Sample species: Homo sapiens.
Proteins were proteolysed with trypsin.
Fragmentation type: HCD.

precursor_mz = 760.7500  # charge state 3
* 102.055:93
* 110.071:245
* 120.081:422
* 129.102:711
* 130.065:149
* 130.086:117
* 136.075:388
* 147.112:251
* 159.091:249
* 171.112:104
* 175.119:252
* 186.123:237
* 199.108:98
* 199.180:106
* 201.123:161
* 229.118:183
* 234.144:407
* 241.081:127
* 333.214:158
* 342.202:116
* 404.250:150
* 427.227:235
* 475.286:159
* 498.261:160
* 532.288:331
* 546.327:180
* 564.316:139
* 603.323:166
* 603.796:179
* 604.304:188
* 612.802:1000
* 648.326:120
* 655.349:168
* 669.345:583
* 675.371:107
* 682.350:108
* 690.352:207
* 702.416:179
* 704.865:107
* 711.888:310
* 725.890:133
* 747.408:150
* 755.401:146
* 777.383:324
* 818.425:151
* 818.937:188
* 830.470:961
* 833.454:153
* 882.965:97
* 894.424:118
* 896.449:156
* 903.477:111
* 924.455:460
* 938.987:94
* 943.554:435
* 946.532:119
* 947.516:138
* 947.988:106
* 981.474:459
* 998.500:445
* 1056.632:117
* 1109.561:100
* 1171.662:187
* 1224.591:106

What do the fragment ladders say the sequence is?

Charge 3+ and m/z 760.7500 put the neutral mass of the precursor at 2279.228 Da.

From the C-terminus, the y series, with water plus one proton (19.018) as its origin:
y1 147.112: +128.094 = K
y2 234.144: +87.032 = S
y3 333.214: +99.070 = V
y4 404.250: +71.036 = A
y5 475.286: +71.036 = A
y6 546.327: +71.041 = A
y? 702.416: +156.089 = a gap that may be R, or G + V (this step gives no order)
y? 830.470: +128.054 = a gap that may be Q, or A + G (this step gives no order)
y? 943.554: +113.084 = L/I
y? 1056.632: +113.078 = L/I
y? 1171.662: +115.030 = D
Subtracting the last y ion from MH+: 1108.57 = a gap that this step does not resolve

Reading the b ions from the N-terminus, with a proton (1.007) as the start:
b? 532.288: +531.281 = a gap that this step does not resolve
b? 603.323: +71.035 = A
b? 690.352: +87.029 = S
b? 777.383: +87.031 = S
b? 924.455: +147.072 = F
b? 981.474: +57.019 = G
b? 1109.561: +128.087 = K
b? 1224.591: +115.030 = D

These singly charged ions give only part of the sequence: {531.281}ASSFGKDLL{128.054}{156.089}AAAVSK. Each L may be isoleucine.

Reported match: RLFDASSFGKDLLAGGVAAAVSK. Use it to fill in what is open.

The gap of 531.281 is RLFD, calculated 531.281.
The gap of 128.054 is AG, calculated 128.059.
The gap of 156.089 is GV, calculated 156.090.
Calculated mass 2279.227 Da; observed 2279.228 Da.

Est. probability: 99%
Interpreted peaks: imm. F at 120.081, y1-H2O at 129.102, y1-NH3 at 130.086, y1 at 147.112, internal VA at 171.112, internal GK at 186.123, internal DL-CO at 201.123, internal DL at 229.118, y2 at 234.144, y3 at 333.214, internal DLL at 342.202, y4 at 404.250, y5 at 475.286, b4 at 532.288, y6 at 546.327, b5 at 603.323, b11-H2O(2+) at 603.796, b11(2+) at 612.802, b12(2+) at 669.345, b6 at 690.352, y8 at 702.416, b13(2+) at 725.890, b7 at 777.383, b16(2+) at 818.425, y10 at 830.470, b18(2+) at 903.477, b8 at 924.455, b19(2+) at 938.987, y11 at 943.554, b9 at 981.474, y12 at 1056.632, b10 at 1109.561, y13 at 1171.662, b11 at 1224.591